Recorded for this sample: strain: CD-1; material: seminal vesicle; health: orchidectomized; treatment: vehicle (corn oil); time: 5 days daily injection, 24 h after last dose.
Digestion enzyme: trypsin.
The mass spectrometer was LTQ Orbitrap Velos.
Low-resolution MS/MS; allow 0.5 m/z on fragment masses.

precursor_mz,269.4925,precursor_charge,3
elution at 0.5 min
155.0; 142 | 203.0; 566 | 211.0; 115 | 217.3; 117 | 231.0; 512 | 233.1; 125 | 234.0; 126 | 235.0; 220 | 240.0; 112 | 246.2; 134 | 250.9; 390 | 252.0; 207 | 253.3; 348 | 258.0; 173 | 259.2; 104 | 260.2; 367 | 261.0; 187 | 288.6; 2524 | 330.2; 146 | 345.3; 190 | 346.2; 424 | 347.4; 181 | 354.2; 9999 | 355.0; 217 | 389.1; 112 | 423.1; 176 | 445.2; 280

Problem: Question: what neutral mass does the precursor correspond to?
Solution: 805.456 Da, where the mass equals 3 times (m/z − 1.00728).

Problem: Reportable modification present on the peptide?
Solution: Negative.

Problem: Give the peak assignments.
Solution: 346.2 y3 +AKK, 445.2 y4 +V, 288.6 y5^2 +M, 354.2 y6^2 +M, 203.0 a2

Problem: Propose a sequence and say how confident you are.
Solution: VMMVAKK (99%)

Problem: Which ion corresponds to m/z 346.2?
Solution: You are looking at y3 at m/z 346.2, which corresponds to the last 3 residues (AKK), charge 1+.

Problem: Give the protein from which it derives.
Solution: Protein disulfide-isomerase A3 (Pdia3, P27773), residues 283 to 289.

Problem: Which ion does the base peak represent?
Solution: At m/z 354.2: y6^2, corresponding to the last 6 residues (MMVAKK), charge 2+.